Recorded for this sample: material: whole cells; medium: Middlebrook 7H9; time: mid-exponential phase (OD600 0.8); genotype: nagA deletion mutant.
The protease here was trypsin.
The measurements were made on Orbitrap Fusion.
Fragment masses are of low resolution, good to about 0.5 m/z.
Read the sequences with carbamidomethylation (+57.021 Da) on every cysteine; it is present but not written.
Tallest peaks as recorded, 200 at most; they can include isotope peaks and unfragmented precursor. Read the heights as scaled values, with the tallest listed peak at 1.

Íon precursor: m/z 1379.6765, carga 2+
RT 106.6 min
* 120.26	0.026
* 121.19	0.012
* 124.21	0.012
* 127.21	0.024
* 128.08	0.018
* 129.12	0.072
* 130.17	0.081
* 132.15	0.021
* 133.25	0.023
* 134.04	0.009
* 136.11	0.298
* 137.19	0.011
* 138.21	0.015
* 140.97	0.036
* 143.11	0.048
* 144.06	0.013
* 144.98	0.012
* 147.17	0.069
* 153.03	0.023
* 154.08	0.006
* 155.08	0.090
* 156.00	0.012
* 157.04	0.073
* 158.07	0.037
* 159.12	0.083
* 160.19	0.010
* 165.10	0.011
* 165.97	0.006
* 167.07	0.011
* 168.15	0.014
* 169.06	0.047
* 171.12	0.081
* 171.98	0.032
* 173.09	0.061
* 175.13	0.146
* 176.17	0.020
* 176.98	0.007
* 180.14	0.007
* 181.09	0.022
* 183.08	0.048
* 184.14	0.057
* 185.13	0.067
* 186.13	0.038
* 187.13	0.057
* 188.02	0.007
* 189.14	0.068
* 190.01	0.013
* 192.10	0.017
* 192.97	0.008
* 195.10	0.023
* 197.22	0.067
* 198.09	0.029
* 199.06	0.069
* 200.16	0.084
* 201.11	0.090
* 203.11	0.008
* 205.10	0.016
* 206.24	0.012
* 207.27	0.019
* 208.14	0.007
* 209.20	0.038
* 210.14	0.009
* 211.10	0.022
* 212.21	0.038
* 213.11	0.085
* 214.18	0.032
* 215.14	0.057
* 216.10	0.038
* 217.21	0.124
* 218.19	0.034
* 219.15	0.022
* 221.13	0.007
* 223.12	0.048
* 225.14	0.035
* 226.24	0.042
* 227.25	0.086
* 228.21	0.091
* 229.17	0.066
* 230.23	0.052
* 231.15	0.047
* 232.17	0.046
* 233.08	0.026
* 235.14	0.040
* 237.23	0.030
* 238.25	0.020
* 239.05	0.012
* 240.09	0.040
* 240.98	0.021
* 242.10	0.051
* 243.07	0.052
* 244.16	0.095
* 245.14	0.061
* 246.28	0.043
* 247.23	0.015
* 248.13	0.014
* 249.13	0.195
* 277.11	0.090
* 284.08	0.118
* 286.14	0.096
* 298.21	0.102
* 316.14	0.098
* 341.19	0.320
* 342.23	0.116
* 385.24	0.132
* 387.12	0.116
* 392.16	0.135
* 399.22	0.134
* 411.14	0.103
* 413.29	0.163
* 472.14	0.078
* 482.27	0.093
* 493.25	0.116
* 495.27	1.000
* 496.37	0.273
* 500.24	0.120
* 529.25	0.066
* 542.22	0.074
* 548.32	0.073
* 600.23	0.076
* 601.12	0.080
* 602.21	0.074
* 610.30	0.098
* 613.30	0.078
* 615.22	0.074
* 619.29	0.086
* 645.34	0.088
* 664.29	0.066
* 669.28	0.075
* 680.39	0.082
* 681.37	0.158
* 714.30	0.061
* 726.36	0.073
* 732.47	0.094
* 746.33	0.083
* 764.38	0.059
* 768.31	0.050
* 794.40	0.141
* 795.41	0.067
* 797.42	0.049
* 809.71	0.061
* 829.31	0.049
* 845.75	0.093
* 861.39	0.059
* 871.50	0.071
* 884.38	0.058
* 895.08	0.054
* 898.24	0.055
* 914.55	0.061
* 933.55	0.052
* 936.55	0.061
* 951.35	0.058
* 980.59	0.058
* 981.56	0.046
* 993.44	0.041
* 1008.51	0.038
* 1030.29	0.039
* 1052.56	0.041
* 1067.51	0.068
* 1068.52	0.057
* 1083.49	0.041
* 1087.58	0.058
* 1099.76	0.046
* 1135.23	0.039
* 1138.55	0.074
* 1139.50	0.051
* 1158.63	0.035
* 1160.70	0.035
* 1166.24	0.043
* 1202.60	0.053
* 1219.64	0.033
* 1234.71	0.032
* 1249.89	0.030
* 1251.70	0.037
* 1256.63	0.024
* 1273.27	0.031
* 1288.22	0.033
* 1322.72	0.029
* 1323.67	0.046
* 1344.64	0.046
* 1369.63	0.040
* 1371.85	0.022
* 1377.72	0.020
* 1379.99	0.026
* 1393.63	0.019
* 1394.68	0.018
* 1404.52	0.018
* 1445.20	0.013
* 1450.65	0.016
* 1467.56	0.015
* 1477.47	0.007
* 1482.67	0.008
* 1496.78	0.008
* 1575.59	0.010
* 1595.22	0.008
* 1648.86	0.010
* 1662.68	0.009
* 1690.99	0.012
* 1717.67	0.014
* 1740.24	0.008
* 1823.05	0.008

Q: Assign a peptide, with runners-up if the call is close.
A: YIDTSTLTPEDEAALASWLADPGPPK, 99%

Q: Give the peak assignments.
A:
495.27,y5+
341.19,y3+
496.37,y5+ isotope
249.13,a2+
681.37,y7+ or b6+
794.40,b7+ or y8+
392.16,b3+
493.25,b4+
610.30,y6+
244.16,y2+
277.11,b2+
159.12,imm. W
130.17,y1-NH3+
1138.55,y11+
129.12,y1-H2O+
147.17,y1+
1067.51,y10+
980.59,y9+
1068.52,y10+ isotope
1139.50,y11+ isotope
226.24,y2-H2O+
1251.70,y12+
1234.71,y12-NH3+
1322.72,y13+

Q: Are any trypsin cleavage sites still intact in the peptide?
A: There are none.